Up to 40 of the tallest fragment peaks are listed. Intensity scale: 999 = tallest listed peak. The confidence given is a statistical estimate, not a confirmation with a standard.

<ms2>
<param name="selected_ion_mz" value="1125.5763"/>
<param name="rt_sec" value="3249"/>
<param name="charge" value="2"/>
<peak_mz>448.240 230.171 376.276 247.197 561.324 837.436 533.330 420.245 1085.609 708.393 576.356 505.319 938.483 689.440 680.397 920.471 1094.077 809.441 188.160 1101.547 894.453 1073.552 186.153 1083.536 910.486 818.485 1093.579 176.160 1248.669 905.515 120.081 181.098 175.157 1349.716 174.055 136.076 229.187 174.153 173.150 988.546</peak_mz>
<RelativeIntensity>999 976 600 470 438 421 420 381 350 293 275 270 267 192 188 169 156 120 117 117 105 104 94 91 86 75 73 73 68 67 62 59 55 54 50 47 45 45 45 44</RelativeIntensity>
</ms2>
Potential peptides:
- (tmt)-W(diox)LFETYPM(ox)SELAEK(tmt) (more likely than not, 80%)
- (tmt)-W(diox)LFETYP(ox)MSELAEK(tmt) (less likely, 10%)
From protein: Xin actin-binding repeat-containing protein 1 (Xirp1, O70373); Residues: 600-613; Species: Mus musculus; Observed mass: 2249.138 Da
Labelled peaks under the best match:
376.276  y1
505.319  y2
576.356  y3
689.440  y4
818.485  y5
905.515  y6
448.240  b1
561.324  b2
708.393  b3
837.436  b4
938.483  b5
1101.547  b6
988.546  y7-CH4SO
1085.609  y8-CH4SO
1248.669  y9-CH4SO
1349.716  y10-CH4SO
920.471  b5-H2O
1083.536  b6-H2O
420.245  a1
533.330  a2
680.397  a3
809.441  a4
910.486  a5
1073.552  a6
1093.579  parent-CH4SO++
120.081  imm(F)
136.076  imm(Y)
230.171  intact tag
1094.077  parent-CH4SO++ iso1

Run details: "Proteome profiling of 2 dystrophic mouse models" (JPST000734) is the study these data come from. Source organism: Mus musculus. Recorded for this sample: strain: C57BL/6 background; material: tibialis anterior muscle; health: mixed: healthy and Duchenne muscular dystrophy models; time: 80 weeks of age; multiplexed genotypes: wild type, mdx, mdx52 (3 mice each); fraction: IEF fraction 39. The protease here was trypsin. Fragmentation: HCD; instrument: Q Exactive.